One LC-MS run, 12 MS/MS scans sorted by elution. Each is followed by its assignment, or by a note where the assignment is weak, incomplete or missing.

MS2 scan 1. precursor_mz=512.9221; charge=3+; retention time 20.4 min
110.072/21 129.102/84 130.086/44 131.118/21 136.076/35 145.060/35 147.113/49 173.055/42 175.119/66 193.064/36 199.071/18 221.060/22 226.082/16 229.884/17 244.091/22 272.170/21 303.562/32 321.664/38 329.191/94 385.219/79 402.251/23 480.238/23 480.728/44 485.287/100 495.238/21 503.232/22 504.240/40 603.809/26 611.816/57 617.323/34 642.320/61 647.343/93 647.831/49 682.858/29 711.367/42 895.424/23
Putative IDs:
1) N[Deamidated]GAAQRPGAAPTDGPR (0.99)
Theoretical neutral mass: 1535.7441 Da
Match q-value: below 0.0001
Fragment assignments:
110.072/21[?] 129.102/84[?] 130.086/44[?] 131.118/21[?] 136.076/35[?] 145.060/35[a2+] 147.113/49[?] 173.055/42[b2+] 175.119/66[y1+] 193.064/36[?] 199.071/18[?] 221.060/22[?] 226.082/16[b3-H2O+] 229.884/17[?] 244.091/22[b3+] 272.170/21[y2+] 303.562/32[?] 321.664/38[y6++] 329.191/94[y3+] 385.219/79[?] 402.251/23[?] 480.238/23[?] 480.728/44[?] 485.287/100[?] 495.238/21[?] 503.232/22[?] 504.240/40[?] 603.809/26[?] 611.816/57[y12++] 617.323/34[?] 642.320/61[y6+] 647.343/93[y13++] 647.831/49[?] 682.858/29[y14++] 711.367/42[y15++] 895.424/23[b10+]

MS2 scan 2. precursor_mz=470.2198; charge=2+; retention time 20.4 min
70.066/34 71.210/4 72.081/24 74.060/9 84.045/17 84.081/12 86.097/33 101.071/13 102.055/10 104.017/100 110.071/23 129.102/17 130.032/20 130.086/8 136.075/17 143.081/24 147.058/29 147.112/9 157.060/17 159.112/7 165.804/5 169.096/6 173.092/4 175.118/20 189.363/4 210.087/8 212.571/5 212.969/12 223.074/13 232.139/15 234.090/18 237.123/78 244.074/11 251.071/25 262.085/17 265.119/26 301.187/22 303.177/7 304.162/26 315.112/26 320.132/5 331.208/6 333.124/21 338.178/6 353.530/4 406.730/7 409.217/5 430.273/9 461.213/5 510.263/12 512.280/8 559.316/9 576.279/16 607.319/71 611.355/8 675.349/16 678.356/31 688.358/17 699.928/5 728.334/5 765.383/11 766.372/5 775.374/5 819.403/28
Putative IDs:
1) C[Propionamide]SAPTAYR (0.99)
Theoretical neutral mass: 938.4280 Da
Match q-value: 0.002
Fragment assignments:
70.066/34[P immonium] 71.210/4[?] 72.081/24[?] 74.060/9[T immonium] 84.045/17[?] 84.081/12[?] 86.097/33[?] 101.071/13[?] 102.055/10[?] 104.017/100[?] 110.071/23[?] 129.102/17[?] 130.032/20[?] 130.086/8[?] 136.075/17[Y immonium] 143.081/24[?] 147.058/29[a1+] 147.112/9[?] 157.060/17[?] 159.112/7[?] 165.804/5[?] 169.096/6[?] 173.092/4[?] 175.118/20[y1+] 189.363/4[?] 210.087/8[?] 212.571/5[?] 212.969/12[?] 223.074/13[?] 232.139/15[?] 234.090/18[a2+] 237.123/78[?] 244.074/11[b2-H2O+] 251.071/25[?] 262.085/17[b2+] 265.119/26[?] 301.187/22[?] 303.177/7[?] 304.162/26[y5++] 315.112/26[b3-H2O+] 320.132/5[?] 331.208/6[?] 333.124/21[b3+] 338.178/6[y2+] 353.530/4[?] 406.730/7[?] 409.217/5[y3+] 430.273/9[?] 461.213/5[precursor-H2O++] 510.263/12[y4+] 512.280/8[?] 559.316/9[?] 576.279/16[?] 607.319/71[y5+] 611.355/8[?] 675.349/16[?] 678.356/31[y6+] 688.358/17[?] 699.928/5[?] 728.334/5[?] 765.383/11[y7+] 766.372/5[?] 775.374/5[?] 819.403/28[?]

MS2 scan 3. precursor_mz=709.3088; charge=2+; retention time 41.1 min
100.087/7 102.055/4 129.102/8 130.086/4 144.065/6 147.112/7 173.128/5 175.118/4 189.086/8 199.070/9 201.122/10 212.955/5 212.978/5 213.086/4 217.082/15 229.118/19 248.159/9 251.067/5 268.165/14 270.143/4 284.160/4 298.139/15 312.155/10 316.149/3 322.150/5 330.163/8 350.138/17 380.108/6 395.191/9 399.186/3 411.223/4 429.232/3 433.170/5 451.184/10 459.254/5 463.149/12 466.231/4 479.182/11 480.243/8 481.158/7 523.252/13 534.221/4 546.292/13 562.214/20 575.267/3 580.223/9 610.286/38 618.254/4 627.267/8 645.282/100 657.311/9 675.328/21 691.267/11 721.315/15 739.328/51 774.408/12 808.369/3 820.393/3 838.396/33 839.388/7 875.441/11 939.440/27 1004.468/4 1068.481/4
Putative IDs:
1) VC[Trioxidation]VETVESGAM[Oxidation]TK (0.90)
Theoretical neutral mass: 1416.6112 Da
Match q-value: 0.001
Fragment assignments:
100.087/7[?] 102.055/4[E immonium] 129.102/8[y1-H2O+] 130.086/4[y1-NH3+] 144.065/6[?] 147.112/7[y1+] 173.128/5[?] 175.118/4[?] 189.086/8[?] 199.070/9[?] 201.122/10[?] 212.955/5[?] 212.978/5[?] 213.086/4[?] 217.082/15[?] 229.118/19[?] 248.159/9[y2+] 251.067/5[b2+] 268.165/14[?] 270.143/4[?] 284.160/4[?] 298.139/15[internal VES-H2O] 312.155/10[internal VET-H2O] 316.149/3[internal VES] 322.150/5[?] 330.163/8[internal VET] 350.138/17[b3+] 380.108/6[internal C[Trioxidation]VE] 395.191/9[y3+] 399.186/3[?] 411.223/4[?] 429.232/3[internal VETV] 433.170/5[?] 451.184/10[a4+] 459.254/5[y5-CH4SO+] 463.149/12[?] 466.231/4[y4+] 479.182/11[b4+] 480.243/8[?] 481.158/7[internal C[Trioxidation]VET] 523.252/13[y5+] 534.221/4[?] 546.292/13[?] 562.214/20[b5-H2O+] 575.267/3[y11-H2O++] 580.223/9[b5+] 610.286/38[y6+] 618.254/4[?] 627.267/8[?] 645.282/100[?] 657.311/9[?] 675.328/21[y7-CH4SO+] 691.267/11[?] 721.315/15[y7-H2O+] 739.328/51[y7+] 774.408/12[?] 808.369/3[?] 820.393/3[y8-H2O+] 838.396/33[y8+] 839.388/7[?] 875.441/11[y9-CH4SO+] 939.440/27[y9+] 1004.468/4[?] 1068.481/4[y10+]

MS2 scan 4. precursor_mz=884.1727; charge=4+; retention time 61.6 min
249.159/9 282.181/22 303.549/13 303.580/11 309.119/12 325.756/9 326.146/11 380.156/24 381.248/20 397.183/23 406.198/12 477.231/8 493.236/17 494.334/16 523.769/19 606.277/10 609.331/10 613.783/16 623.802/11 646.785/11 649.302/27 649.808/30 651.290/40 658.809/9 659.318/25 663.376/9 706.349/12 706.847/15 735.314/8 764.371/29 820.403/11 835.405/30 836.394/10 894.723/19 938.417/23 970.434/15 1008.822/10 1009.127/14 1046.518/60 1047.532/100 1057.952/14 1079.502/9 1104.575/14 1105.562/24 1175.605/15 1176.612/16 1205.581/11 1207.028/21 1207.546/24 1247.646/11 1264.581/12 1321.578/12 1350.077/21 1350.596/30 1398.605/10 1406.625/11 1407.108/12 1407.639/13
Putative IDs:
1) NNPAIVIIGNN[Deamidated]GQIHYDHQNDGANQALSSC[Propionamide]QR (0.70)
2) NNPAIVIIGN[Deamidated]NGQIHYDHQNDGANQALSSC[Propionamide]QR (0.10)
Too few site-determining ions to place the modification firmly.
Fragment assignments (best match):
249.159/9[?] 282.181/22[internal PAI] 303.549/13[?] 303.580/11[?] 309.119/12[b3-NH3+] 325.756/9[?] 326.146/11[b3+] 380.156/24[b4-NH3+] 381.248/20[internal PAIV] 397.183/23[b4+] 406.198/12[?] 477.231/8[y3+] 493.236/17[b5-NH3+] 494.334/16[internal PAIVI] 523.769/19[?] 606.277/10[?] 609.331/10[b6+] 613.783/16[?] 623.802/11[?] 646.785/11[?] 649.302/27[?] 649.808/30[?] 651.290/40[y5+] 658.809/9[?] 659.318/25[?] 663.376/9[?] 706.349/12[?] 706.847/15[?] 735.314/8[?] 764.371/29[y6+] 820.403/11[?] 835.405/30[y7+] 836.394/10[?] 894.723/19[?] 938.417/23[?] 970.434/15[?] 1008.822/10[y27+++] 1009.127/14[?] 1046.518/60[y28+++] 1047.532/100[?] 1057.952/14[y18++] 1079.502/9[?] 1104.575/14[b11-NH3+] 1105.562/24[?] 1175.605/15[?] 1176.612/16[?] 1205.581/11[y11+] 1207.028/21[y21++] 1207.546/24[?] 1247.646/11[?] 1264.581/12[?] 1321.578/12[y23++] 1350.077/21[y24++] 1350.596/30[?] 1398.605/10[?] 1406.625/11[y25++] 1407.108/12[?] 1407.639/13[?]

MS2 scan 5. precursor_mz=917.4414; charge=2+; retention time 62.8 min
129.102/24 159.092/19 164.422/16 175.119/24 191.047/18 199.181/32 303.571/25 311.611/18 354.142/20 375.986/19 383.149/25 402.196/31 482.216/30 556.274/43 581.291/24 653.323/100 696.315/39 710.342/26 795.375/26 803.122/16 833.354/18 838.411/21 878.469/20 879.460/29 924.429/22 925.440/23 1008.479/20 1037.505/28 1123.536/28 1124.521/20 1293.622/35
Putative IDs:
1) NMHVVDVELSGPPGPTGQ (0.99)
Theoretical neutral mass: 1832.8727 Da
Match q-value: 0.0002
Fragment assignments:
129.102/24[?] 159.092/19[?] 164.422/16[?] 175.119/24[?] 191.047/18[?] 199.181/32[?] 303.571/25[?] 311.611/18[?] 354.142/20[?] 375.986/19[?] 383.149/25[b3+] 402.196/31[y4+] 482.216/30[b4+] 556.274/43[y6+] 581.291/24[b5+] 653.323/100[y7+] 696.315/39[b6+] 710.342/26[y8+] 795.375/26[b7+] 803.122/16[?] 833.354/18[?] 838.411/21[?] 878.469/20[?] 879.460/29[?] 924.429/22[b8+] 925.440/23[b8+ iso1] 1008.479/20[?] 1037.505/28[b9+] 1123.536/28[?] 1124.521/20[b10+] 1293.622/35[?]

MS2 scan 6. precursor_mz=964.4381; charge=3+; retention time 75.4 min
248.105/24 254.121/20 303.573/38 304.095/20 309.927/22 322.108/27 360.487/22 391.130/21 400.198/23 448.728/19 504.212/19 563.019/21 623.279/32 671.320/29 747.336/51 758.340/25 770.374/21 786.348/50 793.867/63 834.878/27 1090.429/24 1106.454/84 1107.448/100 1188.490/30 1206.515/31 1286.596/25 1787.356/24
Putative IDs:
1) TC[Propionamide]DIKDPSQNINWVVPEGGGGPAYN[Deamidated]GM (0.85)
Theoretical neutral mass: 2890.2902 Da
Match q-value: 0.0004
Fragment assignments:
248.105/24[a2+] 254.121/20[?] 303.573/38[?] 304.095/20[y3-H2O+] 309.927/22[?] 322.108/27[y3+] 360.487/22[?] 391.130/21[b3+] 400.198/23[internal NWV] 448.728/19[?] 504.212/19[b4+] 563.019/21[?] 623.279/32[?] 671.320/29[?] 747.336/51[b6+] 758.340/25[?] 770.374/21[?] 786.348/50[?] 793.867/63[b13++] 834.878/27[b14-NH3++] 1090.429/24[y12-NH3+] 1106.454/84[?] 1107.448/100[y12+] 1188.490/30[y13-H2O+] 1206.515/31[y13+] 1286.596/25[b11+] 1787.356/24[?]

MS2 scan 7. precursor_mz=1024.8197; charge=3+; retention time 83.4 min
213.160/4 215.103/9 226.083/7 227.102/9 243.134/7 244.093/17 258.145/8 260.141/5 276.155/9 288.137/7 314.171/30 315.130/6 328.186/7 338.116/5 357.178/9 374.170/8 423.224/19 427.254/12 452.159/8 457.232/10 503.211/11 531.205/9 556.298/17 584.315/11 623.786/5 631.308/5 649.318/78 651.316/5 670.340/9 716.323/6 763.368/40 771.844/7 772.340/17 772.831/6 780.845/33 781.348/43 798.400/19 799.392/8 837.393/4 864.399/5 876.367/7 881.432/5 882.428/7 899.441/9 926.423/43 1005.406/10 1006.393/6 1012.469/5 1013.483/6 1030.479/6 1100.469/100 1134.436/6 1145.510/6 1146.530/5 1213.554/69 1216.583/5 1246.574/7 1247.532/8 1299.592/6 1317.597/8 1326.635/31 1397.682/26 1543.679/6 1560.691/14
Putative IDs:
1) VDVLENQTMDTANELAILC[Propionamide]YNPEFEK picked at isotope +2 (0.99)
Theoretical neutral mass: 3069.4311 Da
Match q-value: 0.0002
Fragment assignments:
213.160/4[internal VL] 215.103/9[b2+] 226.083/7[internal EN-H2O] 227.102/9[internal PE] 243.134/7[internal LE] 244.093/17[internal EN] 258.145/8[y2-H2O+] 260.141/5[internal LC[Propionamide]-CO] 276.155/9[y2+] 288.137/7[internal LC[Propionamide]] 314.171/30[b3+] 315.130/6[internal ANE] 328.186/7[internal DVL] 338.116/5[internal C[Propionamide]Y] 357.178/9[internal LEN] 374.170/8[internal PEF] 423.224/19[y3+] 427.254/12[b4+] 452.159/8[internal C[Propionamide]YN] 457.232/10[internal DVLE] 503.211/11[internal PEFE] 531.205/9[?] 556.298/17[b5+] 584.315/11[?] 623.786/5[?] 631.308/5[y5-H2O+] 649.318/78[y5+] 651.316/5[?] 670.340/9[b6+] 716.323/6[?] 763.368/40[y6+] 771.844/7[?] 772.340/17[?] 772.831/6[?] 780.845/33[?] 781.348/43[?] 798.400/19[b7+] 799.392/8[?] 837.393/4[?] 864.399/5[?] 876.367/7[?] 881.432/5[b8-H2O+] 882.428/7[b8-NH3+] 899.441/9[b8+] 926.423/43[y7+] 1005.406/10[?] 1006.393/6[?] 1012.469/5[b9-H2O+] 1013.483/6[?] 1030.479/6[b9+] 1100.469/100[y8+] 1134.436/6[?] 1145.510/6[b10+] 1146.530/5[?] 1213.554/69[y9+] 1216.583/5[?] 1246.574/7[b11+] 1247.532/8[?] 1299.592/6[b12-H2O+] 1317.597/8[b12+] 1326.635/31[y10+] 1397.682/26[y11+] 1543.679/6[?] 1560.691/14[b14+]

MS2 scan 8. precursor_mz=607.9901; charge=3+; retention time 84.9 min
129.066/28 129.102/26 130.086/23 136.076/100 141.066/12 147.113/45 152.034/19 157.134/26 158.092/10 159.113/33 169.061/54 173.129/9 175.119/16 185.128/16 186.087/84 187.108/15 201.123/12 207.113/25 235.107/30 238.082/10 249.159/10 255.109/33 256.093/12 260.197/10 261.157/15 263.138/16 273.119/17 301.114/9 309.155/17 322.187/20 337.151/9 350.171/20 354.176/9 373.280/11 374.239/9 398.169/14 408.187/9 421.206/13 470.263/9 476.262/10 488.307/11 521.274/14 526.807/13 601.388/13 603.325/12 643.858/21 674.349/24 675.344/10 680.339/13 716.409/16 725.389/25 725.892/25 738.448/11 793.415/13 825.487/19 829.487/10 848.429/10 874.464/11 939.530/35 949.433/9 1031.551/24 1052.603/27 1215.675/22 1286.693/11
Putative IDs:
1) GQSVYAYLNSHLDLIK picked at isotope +1 (0.99)
Theoretical neutral mass: 1819.9468 Da
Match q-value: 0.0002
Fragment assignments:
129.066/28[?] 129.102/26[y1-H2O+] 130.086/23[y1-NH3+] 136.076/100[Y immonium] 141.066/12[?] 147.113/45[y1+] 152.034/19[?] 157.134/26[?] 158.092/10[a2+] 159.113/33[internal SV-CO] 169.061/54[b2-NH3+] 173.129/9[?] 175.119/16[?] 185.128/16[?] 186.087/84[b2+] 187.108/15[internal SV] 201.123/12[?] 207.113/25[internal YA-CO] 235.107/30[internal YA] 238.082/10[?] 249.159/10[?] 255.109/33[b3-H2O+] 256.093/12[b3-NH3+] 260.197/10[y2+] 261.157/15[?] 263.138/16[internal VY] 273.119/17[b3+] 301.114/9[?] 309.155/17[?] 322.187/20[?] 337.151/9[?] 350.171/20[internal SVY] 354.176/9[b4-H2O+] 373.280/11[y3+] 374.239/9[?] 398.169/14[internal YAY] 408.187/9[?] 421.206/13[internal SVYA] 470.263/9[y8++] 476.262/10[?] 488.307/11[y4+] 521.274/14[?] 526.807/13[y9++] 601.388/13[y5+] 603.325/12[?] 643.858/21[y11++] 674.349/24[?] 675.344/10[?] 680.339/13[?] 716.409/16[?] 725.389/25[y12++] 725.892/25[y12++ iso1] 738.448/11[y6+] 793.415/13[?] 825.487/19[y7+] 829.487/10[?] 848.429/10[?] 874.464/11[?] 939.530/35[y8+] 949.433/9[?] 1031.551/24[?] 1052.603/27[y9+] 1215.675/22[y10+] 1286.693/11[y11+]

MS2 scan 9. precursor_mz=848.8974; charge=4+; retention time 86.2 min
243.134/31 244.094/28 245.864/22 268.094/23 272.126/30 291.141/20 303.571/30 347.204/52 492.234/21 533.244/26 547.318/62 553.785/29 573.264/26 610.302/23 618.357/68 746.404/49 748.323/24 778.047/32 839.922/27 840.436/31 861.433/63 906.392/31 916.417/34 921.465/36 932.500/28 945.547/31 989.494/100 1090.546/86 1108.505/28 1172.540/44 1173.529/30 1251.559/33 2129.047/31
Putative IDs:
1) LETTWMTAVSLSEM[Oxidation]AAEAAYQTGADQASITAR picked at isotope +2 (0.70)
2) LETTWM[Oxidation]TAVSLSEMAAEAAYQ[Deamidated]TGADQASITAR picked at isotope +1 (0.10)
3) LETTWM[Oxidation]TAVSLSEMAAEAAYQTGADQASITAR picked at isotope +2 (0.05)
Fragment assignments (best match):
243.134/31[b2+] 244.094/28[internal DQ] 245.864/22[?] 268.094/23[?] 272.126/30[internal AAE] 291.141/20[?] 303.571/30[?] 347.204/52[y3+] 492.234/21[?] 533.244/26[?] 547.318/62[y5+] 553.785/29[?] 573.264/26[?] 610.302/23[?] 618.357/68[y6+] 746.404/49[y7+] 748.323/24[?] 778.047/32[?] 839.922/27[?] 840.436/31[?] 861.433/63[y8+] 906.392/31[?] 916.417/34[b8-H2O+] 921.465/36[?] 932.500/28[?] 945.547/31[?] 989.494/100[y10+] 1090.546/86[y11+] 1108.505/28[?] 1172.540/44[?] 1173.529/30[?] 1251.559/33[?] 2129.047/31[?]

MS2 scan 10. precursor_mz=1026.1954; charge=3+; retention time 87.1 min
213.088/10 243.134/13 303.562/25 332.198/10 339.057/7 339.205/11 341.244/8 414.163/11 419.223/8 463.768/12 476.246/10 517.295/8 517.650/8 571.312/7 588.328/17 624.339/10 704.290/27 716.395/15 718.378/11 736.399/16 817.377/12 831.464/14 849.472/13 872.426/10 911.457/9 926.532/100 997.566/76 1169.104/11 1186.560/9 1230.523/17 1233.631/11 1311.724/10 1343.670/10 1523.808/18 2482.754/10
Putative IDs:
1) IFGSLAFLPESFAGDPDSNIAPLQAEQLK picked at isotope +1 (0.90)
Theoretical neutral mass: 3074.5601 Da
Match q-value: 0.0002
Fragment assignments:
213.088/10[internal DP] 243.134/13[?] 303.562/25[?] 332.198/10[internal LAF] 339.057/7[?] 339.205/11[internal PLQ] 341.244/8[?] 414.163/11[internal PDSN] 419.223/8[?] 463.768/12[y8++] 476.246/10[?] 517.295/8[y4+] 517.650/8[?] 571.312/7[y5-NH3+] 588.328/17[y5+] 624.339/10[?] 704.290/27[?] 716.395/15[y6+] 718.378/11[?] 736.399/16[b7+] 817.377/12[?] 831.464/14[b8-H2O+] 849.472/13[b8+] 872.426/10[?] 911.457/9[?] 926.532/100[y8+] 997.566/76[y9+] 1169.104/11[?] 1186.560/9[?] 1230.523/17[?] 1233.631/11[?] 1311.724/10[y12+] 1343.670/10[?] 1523.808/18[y14+] 2482.754/10[?]

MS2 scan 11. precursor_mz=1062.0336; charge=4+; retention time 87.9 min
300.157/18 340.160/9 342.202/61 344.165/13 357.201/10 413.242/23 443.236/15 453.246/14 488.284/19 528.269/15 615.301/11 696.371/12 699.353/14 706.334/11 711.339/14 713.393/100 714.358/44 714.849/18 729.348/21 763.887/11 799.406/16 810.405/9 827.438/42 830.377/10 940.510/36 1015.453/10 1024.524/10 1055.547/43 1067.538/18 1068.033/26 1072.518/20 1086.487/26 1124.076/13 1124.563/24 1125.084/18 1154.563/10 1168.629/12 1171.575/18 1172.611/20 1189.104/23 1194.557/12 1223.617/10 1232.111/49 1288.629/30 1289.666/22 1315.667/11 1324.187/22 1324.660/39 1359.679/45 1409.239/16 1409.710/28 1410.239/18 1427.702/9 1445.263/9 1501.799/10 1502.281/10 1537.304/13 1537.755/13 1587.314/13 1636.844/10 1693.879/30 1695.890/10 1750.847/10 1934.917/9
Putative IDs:
1) DLIADSNPM[Oxidation]VVANAVAALSEISESHPNSNLLDLNPQNINK picked at isotope +1 (0.80)
Fragment assignments:
300.157/18[y5-NH3++] 340.160/9[internal NPQ] 342.202/61[b3+] 344.165/13[internal PM[Oxidation]V] 357.201/10[y6++] 413.242/23[b4+] 443.236/15[internal PM[Oxidation]VV] 453.246/14[internal LNPQ] 488.284/19[y4+] 528.269/15[b5+] 615.301/11[b6+] 696.371/12[y6-NH3+] 699.353/14[?] 706.334/11[?] 711.339/14[b7-H2O+] 713.393/100[y6+] 714.358/44[?] 714.849/18[?] 729.348/21[b7+] 763.887/11[?] 799.406/16[?] 810.405/9[y7-NH3+] 827.438/42[y7+] 830.377/10[?] 940.510/36[y8+] 1015.453/10[?] 1024.524/10[?] 1055.547/43[y9+] 1067.538/18[y19++] 1068.033/26[y19++ iso1] 1072.518/20[b10+] 1086.487/26[?] 1124.076/13[y20++] 1124.563/24[?] 1125.084/18[?] 1154.563/10[?] 1168.629/12[y10+] 1171.575/18[b11+] 1172.611/20[y33+++] 1189.104/23[?] 1194.557/12[?] 1223.617/10[y22-NH3++] 1232.111/49[y22++] 1288.629/30[y23++] 1289.666/22[?] 1315.667/11[b26-H2O++] 1324.187/22[y24++] 1324.660/39[b26++] 1359.679/45[y25++] 1409.239/16[y26++] 1409.710/28[?] 1410.239/18[?] 1427.702/9[b14+] 1445.263/9[?] 1501.799/10[?] 1502.281/10[?] 1537.304/13[y29++] 1537.755/13[?] 1587.314/13[?] 1636.844/10[?] 1693.879/30[y15+] 1695.890/10[?] 1750.847/10[?] 1934.917/9[?]

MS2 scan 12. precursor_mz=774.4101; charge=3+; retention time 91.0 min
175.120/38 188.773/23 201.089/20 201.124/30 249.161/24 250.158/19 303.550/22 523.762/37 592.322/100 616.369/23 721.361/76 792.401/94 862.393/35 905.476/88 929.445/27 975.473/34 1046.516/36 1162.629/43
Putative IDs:
1) LDW[Trp->Kynurenin]ATAEALALGSLLAEGFNVR (0.35)
Fragment assignments:
175.120/38[y1+] 188.773/23[?] 201.089/20[internal AE] 201.124/30[a2+] 249.161/24[?] 250.158/19[?] 303.550/22[?] 523.762/37[?] 592.322/100[y5+] 616.369/23[?] 721.361/76[y6+] 792.401/94[y7+] 862.393/35[b8+] 905.476/88[y8+] 929.445/27[?] 975.473/34[b9+] 1046.516/36[b10+] 1162.629/43[y11+]

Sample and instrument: Organism: Bos taurus. Sample conditions: strain: German Holstein; material: kidney cortex and medulla; medium: total mixed ration, 15% crude protein. The peptides come from proteins digested with trypsin. Acquisition instrument: Q Exactive HF.